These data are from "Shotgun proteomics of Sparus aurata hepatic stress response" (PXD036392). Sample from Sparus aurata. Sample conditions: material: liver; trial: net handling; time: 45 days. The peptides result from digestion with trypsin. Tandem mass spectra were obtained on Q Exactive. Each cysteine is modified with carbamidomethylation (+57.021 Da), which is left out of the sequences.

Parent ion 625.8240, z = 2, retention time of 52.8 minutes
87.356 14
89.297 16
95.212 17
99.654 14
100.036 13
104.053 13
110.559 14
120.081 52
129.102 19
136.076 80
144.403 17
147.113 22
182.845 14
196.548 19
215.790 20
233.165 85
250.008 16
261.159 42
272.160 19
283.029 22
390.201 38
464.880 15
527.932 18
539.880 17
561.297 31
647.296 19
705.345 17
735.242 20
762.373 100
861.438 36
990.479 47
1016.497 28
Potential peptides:
  LFEVGGSPSTTR, probability 0.90
Mods: none; Calculated monoisotopic mass: 1249.6303 Da; Intensity explained: 49%; Cleavages seen: 5 of 11; Precursor neutral mass: 1249.633 Da
Fragment ions: 561.297 y5; 705.345 y7; 762.373 y8; 861.438 y9; 990.479 y10; 261.159 b2; 390.201 b3; 233.165 a2; 120.081 imm(F)